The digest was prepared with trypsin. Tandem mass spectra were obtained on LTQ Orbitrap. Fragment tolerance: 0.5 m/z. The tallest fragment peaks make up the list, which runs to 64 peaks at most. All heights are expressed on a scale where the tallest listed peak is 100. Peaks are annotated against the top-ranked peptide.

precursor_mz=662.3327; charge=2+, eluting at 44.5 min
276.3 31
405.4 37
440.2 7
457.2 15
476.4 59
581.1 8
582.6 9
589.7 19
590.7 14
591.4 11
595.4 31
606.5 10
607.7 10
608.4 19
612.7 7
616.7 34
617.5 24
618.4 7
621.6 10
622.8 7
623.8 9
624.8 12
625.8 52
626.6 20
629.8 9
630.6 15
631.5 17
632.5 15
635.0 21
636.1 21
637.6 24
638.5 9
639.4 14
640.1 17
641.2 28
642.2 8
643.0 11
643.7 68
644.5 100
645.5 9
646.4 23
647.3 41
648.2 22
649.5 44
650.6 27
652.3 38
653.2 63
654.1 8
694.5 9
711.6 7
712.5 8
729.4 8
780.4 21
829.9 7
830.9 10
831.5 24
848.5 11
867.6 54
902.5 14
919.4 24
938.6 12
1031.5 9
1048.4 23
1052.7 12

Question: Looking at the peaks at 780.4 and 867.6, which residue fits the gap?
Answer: The gap comes to 87.2. The residue that fits is serine (S), residue mass 87.0.

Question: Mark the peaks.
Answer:
y5	595.4
y7	780.4
y8	867.6
y9	938.6
y10	1052.7
y11++	591.4
b5	457.2
b8	729.4
b5-NH3	440.2
b7-NH3	641.2
precursor-H2O++	653.2
b7-NH3 isotope	642.2

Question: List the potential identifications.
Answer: AAENASNALAETR(+6) - 0.99